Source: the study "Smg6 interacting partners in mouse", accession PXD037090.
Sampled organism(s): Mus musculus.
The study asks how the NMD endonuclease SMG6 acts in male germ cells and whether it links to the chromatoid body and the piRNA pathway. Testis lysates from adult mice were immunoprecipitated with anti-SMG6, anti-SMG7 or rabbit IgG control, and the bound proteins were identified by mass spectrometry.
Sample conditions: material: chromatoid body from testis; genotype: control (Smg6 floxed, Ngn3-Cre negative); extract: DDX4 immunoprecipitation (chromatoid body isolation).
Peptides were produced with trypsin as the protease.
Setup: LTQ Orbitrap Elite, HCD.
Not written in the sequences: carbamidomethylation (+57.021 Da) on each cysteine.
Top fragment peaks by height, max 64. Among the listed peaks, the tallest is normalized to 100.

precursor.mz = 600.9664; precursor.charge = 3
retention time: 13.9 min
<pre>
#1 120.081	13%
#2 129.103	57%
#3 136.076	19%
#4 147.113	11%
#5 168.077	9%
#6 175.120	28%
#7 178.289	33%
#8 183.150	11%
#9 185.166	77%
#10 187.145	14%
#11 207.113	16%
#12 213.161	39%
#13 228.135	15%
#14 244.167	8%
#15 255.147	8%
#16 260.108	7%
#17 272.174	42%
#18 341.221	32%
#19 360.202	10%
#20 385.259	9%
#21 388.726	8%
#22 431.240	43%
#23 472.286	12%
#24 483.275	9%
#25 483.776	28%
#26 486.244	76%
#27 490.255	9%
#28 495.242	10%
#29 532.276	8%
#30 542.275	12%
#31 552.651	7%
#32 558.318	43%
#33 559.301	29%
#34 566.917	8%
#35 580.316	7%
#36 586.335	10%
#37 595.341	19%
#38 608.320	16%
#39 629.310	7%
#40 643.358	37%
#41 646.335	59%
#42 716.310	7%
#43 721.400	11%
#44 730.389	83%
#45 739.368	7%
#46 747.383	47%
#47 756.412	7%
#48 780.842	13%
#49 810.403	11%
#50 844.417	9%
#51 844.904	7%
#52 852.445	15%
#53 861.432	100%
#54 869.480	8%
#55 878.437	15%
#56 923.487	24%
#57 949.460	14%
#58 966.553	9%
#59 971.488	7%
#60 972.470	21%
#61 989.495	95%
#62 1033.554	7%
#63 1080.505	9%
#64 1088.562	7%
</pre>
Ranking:
#1 LTQQHLMAMTSQAQGR (prob. 99%)
Formula: C73H125N25O24S2
Calculated mass: 1799.8771 Da
Precursor mass error: +0.2 ppm
Share of listed intensity explained: 25%
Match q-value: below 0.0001
Protein match: Synaptonemal complex protein 2 (Sycp2, Q9CUU3)
Taxon: Mus musculus
Precursor neutral mass: 1799.877 Da
Fragment matches:
<pre>
#1 120.081	13% <?>
#2 129.103	57% <?>
#3 136.076	19% <?>
#4 147.113	11% <?>
#5 168.077	9% <?>
#6 175.120	28% <y1>
#7 178.289	33% <?>
#8 183.150	11% <?>
#9 185.166	77% <?>
#10 187.145	14% <a2>
#11 207.113	16% <?>
#12 213.161	39% <?>
#13 228.135	15% <?>
#14 244.167	8% <?>
#15 255.147	8% <?>
#16 260.108	7% <?>
#17 272.174	42% <?>
#18 341.221	32% <?>
#19 360.202	10% <y3>
#20 385.259	9% <?>
#21 388.726	8% <?>
#22 431.240	43% <y4>
#23 472.286	12% <?>
#24 483.275	9% <?>
#25 483.776	28% <?>
#26 486.244	76% <?>
#27 490.255	9% <?>
#28 495.242	10% <?>
#29 532.276	8% <?>
#30 542.275	12% <y5-NH3>
#31 552.651	7% <?>
#32 558.318	43% <?>
#33 559.301	29% <y5>
#34 566.917	8% <?>
#35 580.316	7% <?>
#36 586.335	10% <?>
#37 595.341	19% <?>
#38 608.320	16% <b5>
#39 629.310	7% <y6-NH3>
#40 643.358	37% <?>
#41 646.335	59% <y6>
#42 716.310	7% <?>
#43 721.400	11% <b6>
#44 730.389	83% <?>
#45 739.368	7% <?>
#46 747.383	47% <y7>
#47 756.412	7% <?>
#48 780.842	13% <?>
#49 810.403	11% <?>
#50 844.417	9% <y15++>
#51 844.904	7% <?>
#52 852.445	15% <b7>
#53 861.432	100% <?>
#54 869.480	8% <?>
#55 878.437	15% <y8>
#56 923.487	24% <b8>
#57 949.460	14% <y9>
#58 966.553	9% <?>
#59 971.488	7% <?>
#60 972.470	21% <?>
#61 989.495	95% <?>
#62 1033.554	7% <?>
#63 1080.505	9% <y10>
#64 1088.562	7% <?>
</pre>
Apparently also in the isolation window: IVQMSGNSLPR [z=2] - 213.161 (b2); 272.174 (y2); 341.221 (b3); 385.259 (y3); 586.335 (y5); 643.358 (y6); 730.389 (y7); 861.432 (y8); 989.495 (y9); 1088.562 (y10)